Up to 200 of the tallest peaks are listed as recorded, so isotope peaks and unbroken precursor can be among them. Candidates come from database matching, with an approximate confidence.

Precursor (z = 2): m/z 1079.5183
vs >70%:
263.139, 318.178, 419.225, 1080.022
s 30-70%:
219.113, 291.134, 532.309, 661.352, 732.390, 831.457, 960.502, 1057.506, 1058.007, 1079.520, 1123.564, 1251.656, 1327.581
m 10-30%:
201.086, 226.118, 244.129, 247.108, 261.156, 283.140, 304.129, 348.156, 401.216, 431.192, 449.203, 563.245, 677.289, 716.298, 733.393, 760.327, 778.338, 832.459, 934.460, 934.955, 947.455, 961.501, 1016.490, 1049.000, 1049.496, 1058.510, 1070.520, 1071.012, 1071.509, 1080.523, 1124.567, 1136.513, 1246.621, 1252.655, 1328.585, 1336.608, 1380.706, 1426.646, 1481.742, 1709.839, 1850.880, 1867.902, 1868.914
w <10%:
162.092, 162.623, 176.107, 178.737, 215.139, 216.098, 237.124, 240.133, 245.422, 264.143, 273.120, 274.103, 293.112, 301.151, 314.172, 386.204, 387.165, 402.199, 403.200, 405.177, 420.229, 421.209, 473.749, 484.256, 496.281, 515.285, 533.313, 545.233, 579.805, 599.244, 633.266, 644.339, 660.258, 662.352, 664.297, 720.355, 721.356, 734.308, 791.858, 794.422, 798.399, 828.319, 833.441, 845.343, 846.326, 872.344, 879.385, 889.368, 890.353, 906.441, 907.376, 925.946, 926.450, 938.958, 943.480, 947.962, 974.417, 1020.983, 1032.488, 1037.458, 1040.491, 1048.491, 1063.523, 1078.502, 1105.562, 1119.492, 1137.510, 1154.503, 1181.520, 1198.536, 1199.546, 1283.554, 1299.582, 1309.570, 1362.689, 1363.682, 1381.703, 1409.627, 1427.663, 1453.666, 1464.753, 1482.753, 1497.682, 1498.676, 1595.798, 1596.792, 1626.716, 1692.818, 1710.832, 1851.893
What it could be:
#1 [Delta:H(2)C(2)]-TYGTNNTEKYEVAELTGNK, probability 65%
#2 other, probability 35%
Labelled peaks: y(2)+ = 261.156, y(3)+ = 318.178, y(4)+ = 419.225, y(5)+ = 532.309, y(6)+ = 661.352, y(7)+ = 732.390, y(8)+ = 831.457, y(9)+ = 960.502, y(10)+ = 1123.564, y(11)+ = 1251.656, y(12)+ = 1380.706, y(13)+ = 1481.742, y(14)+ = 1595.798, y(14)++ = 798.399, y(15)+ = 1709.839, y(17)+ = 1867.902, y(17)++ = 934.460, b(2)+ = 291.134, b(3)+ = 348.156, b(4)+ = 449.203, b(5)+ = 563.245, b(6)+ = 677.289, b(7)+ = 778.338, b(8)+ = 907.376, b(10)+ = 1198.536, b(11)+ = 1327.581, b(11)++ = 664.297, b(12)+ = 1426.646, b(13)+ = 1497.682, b(14)+ = 1626.716, y(2)-NH3+ = 244.129, y(3)-NH3+ = 301.151, y(4)-H2O+ = 401.216, y(4)-NH3+ = 402.199, y(5)-NH3+ = 515.285, y(9)-NH3+ = 943.480, y(10)-H2O+ = 1105.562, y(12)-H2O+ = 1362.689, y(12)-NH3+ = 1363.682, y(15)-NH3+ = 1692.818, y(17)-NH3+ = 1850.880, y(17)-NH3++ = 925.946, b(2)-H2O+ = 273.120, b(4)-H2O+ = 431.192, b(5)-H2O+ = 545.233, b(6)-NH3+ = 660.258, b(7)-H2O+ = 760.327, b(8)-H2O+ = 889.368, b(8)-NH3+ = 890.353, b(10)-NH3+ = 1181.520, b(11)-H2O+ = 1309.570, b(12)-NH3+ = 1409.627, a(2)+ = 263.139, a(4)+ = 421.209, a(8)+ = 879.385, a(11)+ = 1299.582, precursor-H2O++ = 1070.520, precursor-NH3++ = 1071.012, precursor++ = 1079.520, int AE = 201.086, int LT = 215.139, int TN = 216.098, int YE = 293.112, int AEL = 314.172, int LTGN = 386.204, int GTNN = 387.165, a(2)+ isotope = 264.143, y(4)+ isotope = 420.229, y(5)+ isotope = 533.313, y(6)+ isotope = 662.352, y(7)+ isotope = 733.393, y(8)+ isotope = 832.459, y(17)-NH3++ isotope = 926.450, y(17)++ isotope = 934.955, y(9)+ isotope = 961.501, precursor-NH3++ isotope = 1071.509, precursor++ isotope = 1080.022, precursor++ 2nd isotope = 1080.523, y(10)+ isotope = 1124.567, b(10)+ isotope = 1199.546, y(11)+ isotope = 1252.655, b(11)+ isotope = 1328.585, y(12)+ isotope = 1381.703, y(13)+ isotope = 1482.753, b(13)+ isotope = 1498.676, y(14)+ isotope = 1596.792, y(15)+ isotope = 1710.832, y(17)-NH3+ isotope = 1851.893, y(17)+ isotope = 1868.914

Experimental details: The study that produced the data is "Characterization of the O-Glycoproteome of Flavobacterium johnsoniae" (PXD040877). The origin of the sample is Flavobacterium johnsoniae UW101. Experimental condition: strain: UW101; extract: SDS-PAGE gel bands, trypsin digest. The protease used was trypsin. What were the spectra measured on? Orbitrap Fusion Lumos.